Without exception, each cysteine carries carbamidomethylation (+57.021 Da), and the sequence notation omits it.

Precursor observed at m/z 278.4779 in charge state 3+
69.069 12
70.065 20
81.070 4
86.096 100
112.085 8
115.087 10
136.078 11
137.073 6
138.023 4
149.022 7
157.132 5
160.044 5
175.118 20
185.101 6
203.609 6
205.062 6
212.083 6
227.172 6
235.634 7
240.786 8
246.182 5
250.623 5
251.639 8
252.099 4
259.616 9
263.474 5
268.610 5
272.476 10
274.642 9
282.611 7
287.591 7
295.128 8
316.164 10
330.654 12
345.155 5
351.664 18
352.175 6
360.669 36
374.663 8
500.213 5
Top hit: LLMGDER, probability 70%
Precursor neutral mass: 832.412 Da
Identified fragments:
immonium L/I	86.096
y6++	360.669
y1	175.118
y6-H2O++	351.664
precursor-H2O+++	272.476
y5-H2O++	295.128
b2	227.172

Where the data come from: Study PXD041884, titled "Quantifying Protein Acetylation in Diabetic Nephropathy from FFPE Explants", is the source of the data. The sample comes from Homo sapiens. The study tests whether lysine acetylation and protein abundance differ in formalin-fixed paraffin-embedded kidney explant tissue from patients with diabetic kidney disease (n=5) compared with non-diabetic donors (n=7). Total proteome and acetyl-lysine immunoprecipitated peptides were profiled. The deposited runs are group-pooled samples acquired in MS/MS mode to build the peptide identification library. The sample: material: kidney explant tissue (formalin-fixed paraffin-embedded); clinical group: diabetic kidney disease. Peptides were produced with trypsin as the protease. Peptides were fragmented with CID and the spectra were recorded on 6550 iFunnel Q-TOF LC/MS.